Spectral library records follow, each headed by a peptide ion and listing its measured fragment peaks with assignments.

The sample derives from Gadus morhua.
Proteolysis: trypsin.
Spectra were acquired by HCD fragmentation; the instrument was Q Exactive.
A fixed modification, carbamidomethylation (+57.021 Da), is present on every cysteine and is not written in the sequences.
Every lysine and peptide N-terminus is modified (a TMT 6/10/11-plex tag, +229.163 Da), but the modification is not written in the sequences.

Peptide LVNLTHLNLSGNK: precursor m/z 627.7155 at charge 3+
110.072	100	imm H
125.220	6	?
125.229	5	?
125.237	6	?
125.239	12	?
125.248	4	?
125.258	4	?
125.276	5	?
125.278	10	?
125.296	5	?
169.133	6	?
171.113	7	?
175.119	12	?
197.128	4	?
223.155	4	internal HL-CO
228.134	5	internal NL
230.170	38	tag ion
248.181	47	?
251.150	6	internal HL
315.259	4	a(1)
343.254	10	b(1)
354.213	17	?
359.213	11	?
371.240	20	?
376.275	12	y(1)
376.746	5	?
440.283	6	?
442.323	9	b(2)
445.276	15	b(6)-H2O++
454.281	22	b(6)++
472.296	11	?
481.606	22	?
490.318	8	y(2)
501.045	4	?
541.345	20	?
547.340	22	y(3)
556.365	29	b(3)
567.845	11	b(8)++
593.852	6	?
607.850	5	?
609.354	7	?
634.372	47	y(4)
641.454	8	a(4)
642.393	36	?
664.392	5	?
669.449	28	b(4)
721.405	6	?
721.905	60	?
726.471	10	?
742.502	7	a(5)
743.441	16	?
747.456	18	y(5)
752.486	27	b(5)-H2O
770.497	66	b(5)
778.448	8	?
812.958	6	?
822.481	4	?
834.454	5	?
835.468	23	?
840.494	13	?
844.470	7	y(6)-NH3
861.498	28	y(6)
907.555	5	b(6)
974.583	13	y(7)
Confidence in the match: near certain, 99%

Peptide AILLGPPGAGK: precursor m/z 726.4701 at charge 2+
110.071	4	?
125.218	3	?
125.228	6	?
125.239	5	?
125.242	3	?
125.248	12	?
125.256	3	?
125.268	4	?
125.277	4	?
125.281	3	?
125.286	11	?
125.295	4	?
125.305	9	?
155.081	3	internal GP
188.159	3	?
230.170	47	tag ion
248.180	15	?
273.212	16	a(1)
301.207	62	b(1)
329.707	3	y(5)++
376.275	12	y(1)
378.233	11	y(6)++
386.295	20	a(2)
400.274	3	?
413.306	3	?
414.290	83	b(2)
433.296	21	y(2)
499.379	13	a(3)
500.913	4	?
501.071	6	?
501.225	4	?
504.332	8	y(3)
513.359	4	?
526.371	3	?
527.374	100	b(3)
561.355	15	y(4)
583.318	3	?
597.334	3	?
598.333	6	?
600.344	5	?
612.463	7	a(4)
626.442	4	?
640.458	51	b(4)
654.356	3	?
657.404	3	?
658.407	40	y(5)
697.479	48	b(5)
715.428	4	?
717.465	3	precursor-H2O++
737.447	3	?
754.455	3	?
755.460	85	y(6)
794.471	3	?
811.480	4	?
812.481	94	y(7)
925.565	30	y(8)
1019.642	3	b(9)
1038.648	18	y(9)
1151.733	7	y(10)
1222.767	4	?
1293.804	8	?
1294.805	15	?
1296.814	12	?
1333.347	3	?
Confidence in the match: near certain, 99%